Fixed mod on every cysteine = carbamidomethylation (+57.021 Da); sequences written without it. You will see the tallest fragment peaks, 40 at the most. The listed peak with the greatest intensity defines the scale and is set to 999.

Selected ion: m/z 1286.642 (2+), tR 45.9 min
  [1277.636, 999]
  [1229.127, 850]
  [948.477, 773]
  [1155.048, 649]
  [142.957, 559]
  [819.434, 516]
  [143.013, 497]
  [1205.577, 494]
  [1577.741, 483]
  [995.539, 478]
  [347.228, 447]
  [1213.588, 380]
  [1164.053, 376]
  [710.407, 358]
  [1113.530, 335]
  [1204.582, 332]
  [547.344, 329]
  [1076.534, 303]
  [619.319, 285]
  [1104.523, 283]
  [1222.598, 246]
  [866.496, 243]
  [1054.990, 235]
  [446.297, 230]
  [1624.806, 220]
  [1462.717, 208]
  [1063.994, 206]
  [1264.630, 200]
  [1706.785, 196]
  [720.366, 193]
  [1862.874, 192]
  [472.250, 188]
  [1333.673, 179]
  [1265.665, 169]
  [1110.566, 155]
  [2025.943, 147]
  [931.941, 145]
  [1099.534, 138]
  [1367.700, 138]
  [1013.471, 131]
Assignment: DRSIFTVEGAEKEDEGVYTVTVK
Assignment confidence: confident
Modifications: none; Chemical formula: C112H178N28O41; Monoisotopic mass: 2571.2704 Da; Explained intensity: 87%; Backbone bonds with an ion: 18 of 22; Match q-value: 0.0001; Protein's organism: Homo sapiens
Annotated peaks:
  347.228 y3
  446.297 y4
  472.250 b4
  547.344 y5
  619.319 b5
  710.407 y6
  720.366 b6
  819.434 b7
  866.496 y8
  931.941 b17++
  948.477 b8
  995.539 y9
  1013.471 b18++
  1054.990 b19-H2O++
  1063.994 b19++
  1076.534 b10
  1104.523 b20-H2O++
  1110.566 y10
  1113.530 b20++
  1155.048 b21-H2O++
  1164.053 b21++
  1204.582 b22-H2O++
  1205.577 b11
  1213.588 b22++
  1229.127 y22++
  1277.636 prec-H2O++
  1333.673 b12
  1367.700 y12
  1462.717 b13
  1577.741 b14
  1624.806 y15
  1706.785 b15
  1862.874 b17
  2025.943 b18

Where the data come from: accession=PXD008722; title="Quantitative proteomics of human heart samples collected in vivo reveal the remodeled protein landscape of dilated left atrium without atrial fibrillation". The biological material was derived from Homo sapiens. Conditions of this sample: material: right atrium biopsy; clinical group: mitral valve regurgitation; fraction: 4. The proteins had been digested by trypsin. Which instrument and fragmentation? Q Exactive and HCD.